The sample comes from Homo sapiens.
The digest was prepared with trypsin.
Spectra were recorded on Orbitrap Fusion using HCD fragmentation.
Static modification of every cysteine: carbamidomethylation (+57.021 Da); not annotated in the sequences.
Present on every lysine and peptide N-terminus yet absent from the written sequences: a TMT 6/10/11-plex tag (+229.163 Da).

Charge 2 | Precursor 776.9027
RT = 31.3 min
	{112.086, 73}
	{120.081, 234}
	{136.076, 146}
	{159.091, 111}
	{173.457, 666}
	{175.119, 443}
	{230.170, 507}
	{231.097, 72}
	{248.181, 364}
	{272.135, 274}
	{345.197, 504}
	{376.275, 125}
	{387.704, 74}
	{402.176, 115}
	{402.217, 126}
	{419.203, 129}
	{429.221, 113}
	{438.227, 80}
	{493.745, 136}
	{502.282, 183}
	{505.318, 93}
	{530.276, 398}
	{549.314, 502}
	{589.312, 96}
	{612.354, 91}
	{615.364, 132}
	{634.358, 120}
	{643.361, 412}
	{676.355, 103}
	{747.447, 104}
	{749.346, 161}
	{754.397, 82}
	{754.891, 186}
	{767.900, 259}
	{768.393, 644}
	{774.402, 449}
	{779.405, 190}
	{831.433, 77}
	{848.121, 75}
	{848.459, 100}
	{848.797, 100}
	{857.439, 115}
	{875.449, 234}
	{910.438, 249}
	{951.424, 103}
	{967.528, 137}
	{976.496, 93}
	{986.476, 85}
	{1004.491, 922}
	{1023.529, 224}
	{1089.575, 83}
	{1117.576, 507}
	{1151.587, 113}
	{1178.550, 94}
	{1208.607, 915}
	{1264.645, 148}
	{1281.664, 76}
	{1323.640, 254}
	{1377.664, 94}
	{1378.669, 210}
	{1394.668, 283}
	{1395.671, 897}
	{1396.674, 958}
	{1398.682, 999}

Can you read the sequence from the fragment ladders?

Converting the precursor at m/z 776.9027 (2+) to neutral mass gives 1551.791 Da.

y series, C-terminal residue first, counted from water plus a proton (19.018):
y1 175.119: +156.101 = R
y(n) 549.314: +374.195 = a stretch that the mass alone does not identify
y(n) 779.405: +230.091 = a gap that fits E + T, or M + V (order open)
y(n) 910.438: +131.033 = M
y(n) 1023.529: +113.091 = L/I
y(n) 1151.587: +128.058 = Q
y(n) 1208.607: +57.020 = G
Spacing between the final y ion and MH+: 344.19 = D with the terminal +229.16

In the b series, reading runs from the N-terminus and begins at a proton (1.007):
b1 345.197: +344.190 = D with the terminal +229.16
b2 402.217: +57.020 = G
b3 530.276: +128.059 = Q
b4 643.361: +113.085 = L/I
b5 774.402: +131.041 = M
b6 875.449: +101.047 = T
b7 1004.491: +129.042 = E
b8 1117.576: +113.085 = L/I
b9 1264.645: +147.069 = F
(MH+ - H2O) less the final b ion: 270.14 = a gap that fits N + R (order open)

Between the cleavages of b 1264.645 and y 175.119, by the precursor mass: 114.04 = N

The spectrum matches DGQLMTELFNR, whose calculated mass is 1551.792 Da. Telling L from I takes more than these masses.

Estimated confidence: 0.99
Assignments:
112.086 imm(R-NH3)
120.081 imm(F)
175.119 y1
230.170 cleaved tag
231.097 internal TE
272.135 y2-NH3
345.197 b1
402.217 b2
419.203 y3-NH3
502.282 a3
530.276 b3
549.314 y4
615.364 a4
643.361 b4
767.900 prec-H2O²⁺
768.393 prec-NH3²⁺
774.402 b5
779.405 y6
857.439 b6-H2O
875.449 b6
910.438 y7
976.496 a7
986.476 b7-H2O
1004.491 b7
1023.529 y8
1089.575 a8
1117.576 b8
1151.587 y9
1208.607 y10
1264.645 b9